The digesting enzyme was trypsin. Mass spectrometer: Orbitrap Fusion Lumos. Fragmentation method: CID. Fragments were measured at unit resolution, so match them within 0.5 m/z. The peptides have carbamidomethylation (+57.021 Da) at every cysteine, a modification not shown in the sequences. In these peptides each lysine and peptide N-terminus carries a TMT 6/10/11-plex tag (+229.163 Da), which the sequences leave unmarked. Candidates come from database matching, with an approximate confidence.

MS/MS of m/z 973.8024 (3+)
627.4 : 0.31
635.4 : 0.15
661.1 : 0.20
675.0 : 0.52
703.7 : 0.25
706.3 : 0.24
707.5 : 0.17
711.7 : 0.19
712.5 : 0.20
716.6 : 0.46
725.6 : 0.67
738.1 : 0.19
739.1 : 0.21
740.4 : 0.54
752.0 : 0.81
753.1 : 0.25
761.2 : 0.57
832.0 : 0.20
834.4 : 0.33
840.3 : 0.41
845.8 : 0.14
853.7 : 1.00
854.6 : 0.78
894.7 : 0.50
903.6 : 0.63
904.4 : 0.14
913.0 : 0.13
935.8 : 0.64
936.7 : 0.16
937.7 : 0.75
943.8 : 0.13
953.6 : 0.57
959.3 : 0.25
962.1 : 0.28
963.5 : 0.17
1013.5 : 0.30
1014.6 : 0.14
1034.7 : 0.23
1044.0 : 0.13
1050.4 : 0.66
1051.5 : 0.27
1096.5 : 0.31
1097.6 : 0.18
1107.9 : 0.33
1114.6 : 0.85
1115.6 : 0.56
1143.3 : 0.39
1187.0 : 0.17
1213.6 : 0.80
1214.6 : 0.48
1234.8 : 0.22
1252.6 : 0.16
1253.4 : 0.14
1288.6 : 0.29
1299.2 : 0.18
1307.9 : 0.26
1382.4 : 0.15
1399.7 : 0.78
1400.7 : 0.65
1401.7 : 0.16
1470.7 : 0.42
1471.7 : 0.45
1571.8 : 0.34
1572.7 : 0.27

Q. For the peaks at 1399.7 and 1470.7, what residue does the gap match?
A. The match is alanine (A): gap 71.0, residue mass 71.0.

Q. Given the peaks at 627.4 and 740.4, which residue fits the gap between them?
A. The observed gap, 113.0, agrees with the residue mass of leucine or isoleucine (L/I), 113.1.

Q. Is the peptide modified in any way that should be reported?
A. No, none to report.

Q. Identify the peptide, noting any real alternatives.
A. DAPNLICTPHTAWYSEQASLEMR
P(correct): 99%

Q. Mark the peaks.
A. 635.4 y5, 706.3 y6 +A, 834.4 y7 +Q, 963.5 y8 +E, 1050.4 y9 +S, 1213.6 y10 +Y, 1399.7 y11 +W, 1470.7 y12 +A, 1571.8 y13 +T, 903.6 y15^2+ +PH, 1252.6 y21^2+, 627.4 b4, 740.4 b5 +L, 1013.5 b7 +IC, 1114.6 b8 +T, 675.0 b10^2+ +PH, 725.6 b11^2+ +T, 761.2 b12^2+ +A, 935.8 b14^2+ +WY, 1044.0 b16^2+ +SE, 1107.9 b17^2+ +Q, 1143.3 b18^2+ +A, 1187.0 b19^2+ +S, 1307.9 b21^2+ +LE, 1096.5 b8-18, 853.7 b6 or b13^2+, 1014.6 b7 M+1, 1051.5 y9 M+1, 1115.6 b8 M+1, 1214.6 y10 M+1, 1400.7 y11 M+1, 1471.7 y12 M+1, 1572.7 y13 M+1

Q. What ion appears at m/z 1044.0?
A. Ion: b16^2+. m/z: 1044.0. Corresponds to the first 16 residues (DAPNLICTPHTAWYSE), charge 2+.

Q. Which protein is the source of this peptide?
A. C-terminal-binding protein 2 (CTBP2, P56545), residues 312 to 334.